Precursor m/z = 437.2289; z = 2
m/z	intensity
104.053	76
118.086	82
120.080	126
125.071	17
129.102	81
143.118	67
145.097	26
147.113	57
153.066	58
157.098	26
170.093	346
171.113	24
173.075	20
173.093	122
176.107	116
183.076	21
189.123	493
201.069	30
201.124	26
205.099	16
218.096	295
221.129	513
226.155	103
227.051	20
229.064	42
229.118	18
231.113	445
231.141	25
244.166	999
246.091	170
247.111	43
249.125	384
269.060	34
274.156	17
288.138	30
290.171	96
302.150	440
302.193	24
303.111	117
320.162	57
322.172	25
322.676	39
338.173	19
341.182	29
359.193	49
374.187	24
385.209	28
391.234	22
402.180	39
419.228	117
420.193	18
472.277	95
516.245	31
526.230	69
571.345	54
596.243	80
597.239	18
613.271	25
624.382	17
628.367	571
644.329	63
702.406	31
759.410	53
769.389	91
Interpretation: NMGVLDPK
Confidence: 99%
Also possible: n/a
Modifications: none
Calculated monoisotopic mass: 872.4426 Da
Bonds covered: 7 of 7
Source protein: Carbon monoxide dehydrogenase (SAMN02745219_00981, A0A1M6DNC7)
Location: 268-275
Measured neutral mass: 872.443 Da
Specificity: one end was not made by the enzyme
Order taken from the database: none
Explained peaks:
104.053	76	immonium M
118.086	82	n/a
120.080	126	n/a
125.071	17	n/a
129.102	81	y1-H2O
143.118	67	n/a
145.097	26	n/a
147.113	57	y1
153.066	58	n/a
157.098	26	n/a
170.093	346	n/a
171.113	24	n/a
173.075	20	n/a
173.093	122	n/a
176.107	116	n/a
183.076	21	n/a
189.123	493	n/a
201.069	30	n/a
201.124	26	n/a
205.099	16	n/a
218.096	295	a2
221.129	513	n/a
226.155	103	y2-H2O
227.051	20	n/a
229.064	42	b2-NH3
229.118	18	n/a
231.113	445	n/a
231.141	25	n/a
244.166	999	y2
246.091	170	b2
247.111	43	n/a
249.125	384	n/a
269.060	34	n/a
274.156	17	n/a
288.138	30	int(MGV)
290.171	96	n/a
302.150	440	n/a
302.193	24	n/a
303.111	117	b3
320.162	57	n/a
322.172	25	n/a
322.676	39	n/a
338.173	19	n/a
341.182	29	y3-H2O
359.193	49	y3
374.187	24	a4
385.209	28	int(GVLD)
391.234	22	n/a
402.180	39	b4
419.228	117	n/a
420.193	18	n/a
472.277	95	y4
516.245	31	n/a
526.230	69	n/a
571.345	54	y5
596.243	80	n/a
597.239	18	n/a
613.271	25	b6-NH3
624.382	17	n/a
628.367	571	y6
644.329	63	n/a
702.406	31	n/a
759.410	53	y7
769.389	91	n/a

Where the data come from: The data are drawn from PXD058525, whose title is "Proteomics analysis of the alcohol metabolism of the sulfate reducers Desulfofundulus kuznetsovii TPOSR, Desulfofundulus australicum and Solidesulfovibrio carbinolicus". Sample conditions: organism: Desulfofundulus kuznetsovii; strain: TPOSR; material: cells; genotype: wild type; treatment: electron donor: butanol; dose: 5 mM; medium: sulfate basal medium with cobalt and vitamin B12; time: mid-exponential phase; setting: 55 °C. The peptides come from proteins digested with trypsin. Spectra were acquired by HCD fragmentation; the instrument was Orbitrap Exploris 480.